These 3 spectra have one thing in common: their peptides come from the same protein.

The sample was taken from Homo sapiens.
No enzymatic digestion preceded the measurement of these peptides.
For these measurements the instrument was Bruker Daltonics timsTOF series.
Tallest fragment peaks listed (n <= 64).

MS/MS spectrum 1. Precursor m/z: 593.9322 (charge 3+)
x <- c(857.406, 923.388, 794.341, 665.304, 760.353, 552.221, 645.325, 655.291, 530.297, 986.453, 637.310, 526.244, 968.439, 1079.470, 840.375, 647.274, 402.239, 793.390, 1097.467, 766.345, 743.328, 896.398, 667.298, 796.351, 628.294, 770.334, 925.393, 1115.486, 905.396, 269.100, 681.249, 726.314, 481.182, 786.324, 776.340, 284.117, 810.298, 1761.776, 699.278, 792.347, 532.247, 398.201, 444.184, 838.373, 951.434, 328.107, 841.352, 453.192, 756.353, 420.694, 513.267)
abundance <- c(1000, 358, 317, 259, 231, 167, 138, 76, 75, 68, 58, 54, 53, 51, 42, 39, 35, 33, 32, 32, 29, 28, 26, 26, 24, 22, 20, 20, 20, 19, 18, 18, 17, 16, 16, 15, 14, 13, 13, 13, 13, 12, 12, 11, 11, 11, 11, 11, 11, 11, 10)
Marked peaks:
| m/z | ion |
|---|---|
| 402.239 | y3 |
| 530.297 | y4 |
| 645.325 | y5 |
| 760.353 | y6 |
| 857.406 | y7 |
| 986.453 | y8 |
| 1115.486 | y9 |
| 756.353 | y13^2 |
| 269.100 | b2 |
| 481.182 | b4 |
| 552.221 | b5 |
| 665.304 | b6 |
| 794.341 | b7 |
| 923.388 | b8 |
| 513.267 | y4-NH3 |
| 628.294 | y5-NH3 |
| 743.328 | y6-NH3 |
| 840.375 | y7-NH3 |
| 420.694 | y7-NH3^2 |
| 968.439 | y8-H2O |
| 1097.467 | y9-H2O |
| 776.340 | b7-H2O |
| 453.192 | b8-H2O^2 |
| 637.310 | a6 |
| 766.345 | a7 |
| 284.117 | internal-PDA |
| 328.107 | internal-PDD |
| 526.244 | internal-PDALE |
| 655.291 | internal-PDALEE |
| 726.314 | internal-PDDQNR |
Candidate peptides:
- MHPDALEEPDDQNRI | 99%

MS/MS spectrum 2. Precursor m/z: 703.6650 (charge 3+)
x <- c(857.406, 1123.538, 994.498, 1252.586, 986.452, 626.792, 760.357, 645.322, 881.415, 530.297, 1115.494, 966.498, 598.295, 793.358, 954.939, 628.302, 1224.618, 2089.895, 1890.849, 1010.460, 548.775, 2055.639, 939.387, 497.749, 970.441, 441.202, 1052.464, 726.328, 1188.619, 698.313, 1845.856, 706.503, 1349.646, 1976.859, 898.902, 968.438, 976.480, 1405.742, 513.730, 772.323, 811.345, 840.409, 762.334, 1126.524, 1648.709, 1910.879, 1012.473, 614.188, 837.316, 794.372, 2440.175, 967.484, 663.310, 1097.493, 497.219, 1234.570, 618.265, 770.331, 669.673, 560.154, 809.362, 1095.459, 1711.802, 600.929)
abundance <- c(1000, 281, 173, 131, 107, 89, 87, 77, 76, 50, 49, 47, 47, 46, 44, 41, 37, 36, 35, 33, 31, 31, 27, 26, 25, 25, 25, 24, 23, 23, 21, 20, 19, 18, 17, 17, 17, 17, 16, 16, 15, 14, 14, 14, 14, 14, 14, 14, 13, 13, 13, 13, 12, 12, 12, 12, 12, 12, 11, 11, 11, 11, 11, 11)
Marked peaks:
| m/z | ion |
|---|---|
| 530.297 | y4 |
| 645.322 | y5 |
| 760.357 | y6 |
| 857.406 | y7 |
| 986.452 | y8 |
| 1115.494 | y9 |
| 1648.709 | y14 |
| 954.939 | y16^2 |
| 598.295 | b5 |
| 881.415 | b8 |
| 441.202 | b8^2 |
| 994.498 | b9 |
| 497.749 | b9^2 |
| 1123.538 | b10 |
| 1252.586 | b11 |
| 626.792 | b11^2 |
| 1349.646 | b12 |
| 628.302 | y5-NH3 |
| 968.438 | y8-H2O |
| 1097.493 | y9-H2O |
| 1890.849 | y16-H2O |
| 976.480 | b9-H2O |
| 1234.570 | b11-H2O |
| 966.498 | a9 |
Candidate peptides:
- SLLM[+15.9949]HPDALEEPDDQNRI | 99%

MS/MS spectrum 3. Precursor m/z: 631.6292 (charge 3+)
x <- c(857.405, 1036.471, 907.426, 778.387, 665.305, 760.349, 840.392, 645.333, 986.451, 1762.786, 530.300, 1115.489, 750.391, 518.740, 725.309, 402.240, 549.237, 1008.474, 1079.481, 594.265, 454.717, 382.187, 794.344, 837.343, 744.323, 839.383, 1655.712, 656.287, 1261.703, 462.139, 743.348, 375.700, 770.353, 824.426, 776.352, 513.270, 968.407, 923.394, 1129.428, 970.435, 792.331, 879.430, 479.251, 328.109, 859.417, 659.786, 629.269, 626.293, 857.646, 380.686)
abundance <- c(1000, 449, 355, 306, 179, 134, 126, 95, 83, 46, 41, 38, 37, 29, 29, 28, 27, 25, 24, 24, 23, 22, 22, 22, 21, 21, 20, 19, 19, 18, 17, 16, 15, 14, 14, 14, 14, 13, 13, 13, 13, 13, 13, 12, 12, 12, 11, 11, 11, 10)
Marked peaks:
| m/z | ion |
|---|---|
| 402.240 | y3 |
| 530.300 | y4 |
| 645.333 | y5 |
| 760.349 | y6 |
| 380.686 | y6^2 |
| 857.405 | y7 |
| 986.451 | y8 |
| 1115.489 | y9 |
| 382.187 | b3 |
| 594.265 | b5 |
| 665.305 | b6 |
| 778.387 | b7 |
| 907.426 | b8 |
| 1036.471 | b9 |
| 518.740 | b9^2 |
| 513.270 | y4-NH3 |
| 839.383 | y7-H2O |
| 840.392 | y7-NH3 |
| 549.237 | y9-H2O^2 |
| 1762.786 | y15-NH3 |
| 794.344 | b14-H2O^2 |
| 750.391 | a7 |
| 879.430 | a8 |
| 1008.474 | a9 |
| 328.109 | internal-PDD |
Candidate peptides:
- LMHPDALEEPDDQNRI | 99%

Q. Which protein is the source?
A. Low affinity immunoglobulin gamma Fc region receptor II-b (FCGR2B, P31994).

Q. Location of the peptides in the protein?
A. SLLMHPDALEEPDDQNRI (293-310), LMHPDALEEPDDQNRI (295-310), MHPDALEEPDDQNRI (296-310).

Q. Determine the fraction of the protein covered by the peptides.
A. Sequence coverage is 6% (18 of 310 residues).